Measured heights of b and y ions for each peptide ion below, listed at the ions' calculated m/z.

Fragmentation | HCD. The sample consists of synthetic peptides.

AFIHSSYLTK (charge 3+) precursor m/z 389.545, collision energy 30
147.113 31 y1
181.126 1 y3²⁺
219.113 8 b2
248.160 40 y2
361.245 15 y3
418.219 100 y7²⁺
469.256 3 b4
474.761 17 y8²⁺
524.308 6 y4
548.295 10 y9²⁺
611.340 10 y5
698.372 62 y6
835.431 33 y7

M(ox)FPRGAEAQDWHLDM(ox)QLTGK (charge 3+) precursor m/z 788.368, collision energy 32
147.113 48 y1
204.134 100 y2
305.182 92 y3
418.266 15 y4
529.769 35 y9²⁺
622.808 21 y10²⁺
676.324 18 b6
693.360 18 y6
721.817 22 b12²⁺
778.359 16 b13²⁺
805.366 24 b7
808.387 36 y7
835.873 21 b14²⁺
909.390 24 b15²⁺
921.471 33 y8
1058.530 20 y9
1119.489 81 b10
1305.568 33 b11

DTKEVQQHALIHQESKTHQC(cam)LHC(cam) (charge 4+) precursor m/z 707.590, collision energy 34
179.048 100 y1
217.082 11 b2
316.107 50 y2
345.177 5 b3
427.673 6 y6²⁺
429.191 7 y3
474.219 18 b4
478.197 4 y7²⁺
483.736 15 b8²⁺
519.254 14 b9²⁺
522.230 9 y12³⁺
542.245 4 y8²⁺
553.281 3 b14³⁺
573.288 9 b5
575.796 8 b10²⁺
585.761 11 y9²⁺
589.222 10 y4
632.338 4 b11²⁺
666.984 8 y16³⁺
701.346 8 b6
717.281 10 y5
752.357 4 y18³⁺
782.841 24 y12²⁺
785.380 17 y19³⁺
828.394 13 y20³⁺
829.405 18 b7
829.418 18 b14²⁺
839.383 14 y13²⁺
854.340 15 y6
895.925 9 y14²⁺
931.443 17 y15²⁺
955.387 11 y7
999.973 5 y16²⁺
1170.514 4 y9

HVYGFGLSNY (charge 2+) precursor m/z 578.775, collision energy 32
182.081 100 y1
237.135 12 b2
296.124 6 y2
400.198 2 b3
457.219 3 b4
661.309 31 b6
774.393 11 b7
861.425 6 b8

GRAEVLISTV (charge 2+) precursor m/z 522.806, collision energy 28
118.086 11 y1
219.134 37 y2
306.166 15 y3
313.685 8 b6²⁺
370.227 11 b7²⁺
413.743 3 b8²⁺
414.210 3 b4
419.250 2 y4
513.278 16 b5
626.362 81 b6
739.446 100 b7
826.478 39 b8
927.526 15 b9

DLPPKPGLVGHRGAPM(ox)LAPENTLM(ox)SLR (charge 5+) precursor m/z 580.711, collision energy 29
175.119 9 y1
229.118 20 b2
261.639 4 y4²⁺
288.203 4 y2
318.181 9 y5²⁺
326.171 3 b3
368.705 4 y6²⁺
375.235 21 y3
459.276 6 b9²⁺
522.270 100 y4
538.774 20 y9²⁺
547.296 16 b16³⁺
584.991 16 b17³⁺
608.670 24 b18³⁺
635.354 25 y5
684.035 6 b20³⁺
698.396 3 b14²⁺
722.049 8 b21³⁺
736.402 10 y6
755.732 12 b22³⁺
788.397 7 y14²⁺
820.440 7 b16²⁺
850.445 5 y7
876.983 5 b17²⁺
912.501 33 b18²⁺
1076.541 11 y9

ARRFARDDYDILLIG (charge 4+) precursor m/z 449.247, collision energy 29
189.123 21 y2
291.832 3 b7³⁺
302.207 2 y3
330.174 3 b8³⁺
379.730 4 b6²⁺
422.871 100 b10³⁺
437.244 13 b7²⁺
460.565 57 b11³⁺
494.757 7 b8²⁺
498.260 62 b12³⁺
535.955 10 b13³⁺
633.802 49 b10²⁺
690.344 77 b11²⁺
746.886 95 b12²⁺
803.428 5 b13²⁺

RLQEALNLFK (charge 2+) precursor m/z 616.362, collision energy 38
147.113 40 y1
270.192 2 b2
294.181 38 y2
299.669 7 b5²⁺
356.211 2 b6²⁺
398.251 5 b3
407.265 5 y3
413.233 2 b7²⁺
469.775 4 b8²⁺
521.308 3 y4
527.294 23 b4
598.331 47 b5
634.392 1 y5
705.429 1 y6
711.415 40 b6
825.458 100 b7
834.472 1 y7
938.542 24 b8
1075.615 1 y9
1085.610 5 b9

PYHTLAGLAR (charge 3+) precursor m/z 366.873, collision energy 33
175.119 47 y1
246.156 25 y2
250.119 10 b4²⁺
261.123 6 b2
359.240 10 y3
398.182 28 b3
416.262 73 y4
487.299 100 y5
499.230 17 b4
600.383 17 y6
701.430 16 y7

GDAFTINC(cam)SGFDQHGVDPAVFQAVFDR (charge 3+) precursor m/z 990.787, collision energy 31
173.056 5 b2
175.119 28 y1
219.111 5 y3²⁺
244.093 17 b3
492.209 8 b5
536.283 6 y4
607.320 7 y5
882.447 38 y7
981.515 8 y8
1002.982 19 y18²⁺
1046.498 21 y19²⁺
1126.513 19 y20²⁺
1149.605 100 y10
1183.535 46 y21²⁺
1240.077 16 y22²⁺
1264.632 23 y11
1290.600 33 y23²⁺
1363.700 6 y12
1420.722 22 y13